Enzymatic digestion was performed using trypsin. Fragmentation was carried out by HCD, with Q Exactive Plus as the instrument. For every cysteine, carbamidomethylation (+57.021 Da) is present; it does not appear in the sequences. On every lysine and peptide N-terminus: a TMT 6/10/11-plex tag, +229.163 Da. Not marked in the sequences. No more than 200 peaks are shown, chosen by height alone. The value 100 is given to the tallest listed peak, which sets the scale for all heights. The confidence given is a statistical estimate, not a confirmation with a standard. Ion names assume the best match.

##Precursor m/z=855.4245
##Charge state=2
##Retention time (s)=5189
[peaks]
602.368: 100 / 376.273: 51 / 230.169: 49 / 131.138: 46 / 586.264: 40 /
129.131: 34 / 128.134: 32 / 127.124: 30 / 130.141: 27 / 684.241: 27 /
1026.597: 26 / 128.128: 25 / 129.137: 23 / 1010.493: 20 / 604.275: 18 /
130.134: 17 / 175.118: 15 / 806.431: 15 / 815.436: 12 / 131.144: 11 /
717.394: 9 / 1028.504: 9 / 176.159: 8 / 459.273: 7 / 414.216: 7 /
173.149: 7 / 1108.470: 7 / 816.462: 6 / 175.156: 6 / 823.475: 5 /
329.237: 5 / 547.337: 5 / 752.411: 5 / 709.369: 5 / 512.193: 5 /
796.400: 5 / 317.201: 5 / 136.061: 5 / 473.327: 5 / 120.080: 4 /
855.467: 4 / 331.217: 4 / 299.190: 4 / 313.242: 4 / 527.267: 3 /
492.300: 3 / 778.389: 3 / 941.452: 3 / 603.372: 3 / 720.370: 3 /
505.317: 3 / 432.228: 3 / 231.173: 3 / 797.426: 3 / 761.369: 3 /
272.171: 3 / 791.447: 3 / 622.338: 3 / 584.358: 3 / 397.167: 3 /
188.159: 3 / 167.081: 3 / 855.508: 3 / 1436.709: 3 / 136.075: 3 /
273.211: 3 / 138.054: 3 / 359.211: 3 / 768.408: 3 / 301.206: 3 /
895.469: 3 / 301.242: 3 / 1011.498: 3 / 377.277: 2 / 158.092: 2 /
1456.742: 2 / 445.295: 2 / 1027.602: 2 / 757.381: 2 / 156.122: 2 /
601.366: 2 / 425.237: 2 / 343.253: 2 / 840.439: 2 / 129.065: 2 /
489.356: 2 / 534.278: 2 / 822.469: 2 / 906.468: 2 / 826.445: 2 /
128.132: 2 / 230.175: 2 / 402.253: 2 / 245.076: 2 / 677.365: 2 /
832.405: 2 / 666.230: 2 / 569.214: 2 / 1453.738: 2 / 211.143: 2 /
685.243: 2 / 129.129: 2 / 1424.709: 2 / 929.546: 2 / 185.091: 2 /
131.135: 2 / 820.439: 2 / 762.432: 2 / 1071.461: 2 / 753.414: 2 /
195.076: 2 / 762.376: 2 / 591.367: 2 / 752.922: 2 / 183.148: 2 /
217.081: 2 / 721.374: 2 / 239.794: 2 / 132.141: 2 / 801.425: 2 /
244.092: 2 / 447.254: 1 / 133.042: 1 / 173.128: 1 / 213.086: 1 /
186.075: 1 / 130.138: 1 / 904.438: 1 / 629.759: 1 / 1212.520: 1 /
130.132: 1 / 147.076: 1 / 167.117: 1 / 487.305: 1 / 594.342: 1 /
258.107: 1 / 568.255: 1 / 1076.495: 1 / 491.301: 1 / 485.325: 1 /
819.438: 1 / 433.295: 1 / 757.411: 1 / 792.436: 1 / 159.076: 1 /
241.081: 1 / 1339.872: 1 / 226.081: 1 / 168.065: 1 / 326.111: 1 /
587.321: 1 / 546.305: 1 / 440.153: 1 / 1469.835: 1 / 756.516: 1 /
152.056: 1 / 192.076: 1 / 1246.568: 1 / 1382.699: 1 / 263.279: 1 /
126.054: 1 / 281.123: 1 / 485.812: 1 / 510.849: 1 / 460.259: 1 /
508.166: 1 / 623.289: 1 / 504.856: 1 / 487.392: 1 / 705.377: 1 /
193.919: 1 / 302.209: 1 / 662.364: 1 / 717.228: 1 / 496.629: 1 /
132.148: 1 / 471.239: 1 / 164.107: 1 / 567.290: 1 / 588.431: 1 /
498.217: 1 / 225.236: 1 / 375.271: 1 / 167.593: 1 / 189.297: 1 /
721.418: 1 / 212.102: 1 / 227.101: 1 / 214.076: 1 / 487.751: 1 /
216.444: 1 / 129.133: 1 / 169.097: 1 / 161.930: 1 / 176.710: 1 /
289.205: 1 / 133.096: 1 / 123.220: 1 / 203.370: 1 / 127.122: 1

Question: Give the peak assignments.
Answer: 376.273 y1 +K, 505.317 y2 +E, 602.368 y3 +P, 717.394 y4 +D, 816.462 y5 +V, 929.546 y6 +I, 1026.597 y7 +P, 397.167 b1 +S[+79.9663], 512.193 b2 +D, 569.214 b3 +G, 684.241 b4 +D, 1108.470 b8, 487.305 y2-H2O, 584.358 y3-H2O, 414.216 b2-H3PO4, 471.239 b3-H3PO4, 586.264 b4-H3PO4, 666.230 b4-H2O, 796.400 b6-H3PO4, 895.469 b7-H3PO4, 1010.493 b8-H3PO4, 806.431 p-H3PO4^2, 183.148 int(PI-CO), 185.091 int(DP-CO), 211.143 int(PI), 213.086 int(DP), 227.101 int(PE), 425.237 int(DPIV), 230.169 tag ion, 127.122 tag reporter, 127.124 tag reporter, 128.128 tag reporter, 128.132 tag reporter, 128.134 tag reporter, 129.129 tag reporter, 129.131 tag reporter, 129.133 tag reporter, 129.137 tag reporter, 130.132 tag reporter, 130.134 tag reporter, 130.138 tag reporter, 130.141 tag reporter, 131.135 tag reporter, 131.138 tag reporter, 131.144 tag reporter, 132.141 tag reporter M+1, 132.148 tag reporter M+1, 231.173 tag ion M+1, 377.277 y1 M+1, 603.372 y3 M+1, 685.243 b4 M+1, 1011.498 b8-H3PO4 M+1, 1027.602 y7 M+1

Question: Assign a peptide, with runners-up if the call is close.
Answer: S[+79.9663]DGDPIVDPEK (prob. 0.99)

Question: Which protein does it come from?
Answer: SWI/SNF complex subunit SMARCC2 (SMARCC2, Q8TAQ2), residues 813 to 823.

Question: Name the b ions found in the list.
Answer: b1, b2, b3, b4 and b8.

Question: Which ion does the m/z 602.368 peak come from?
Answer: Peak m/z 602.368 -> y3: the last 3 residues (PEK), charge 1+.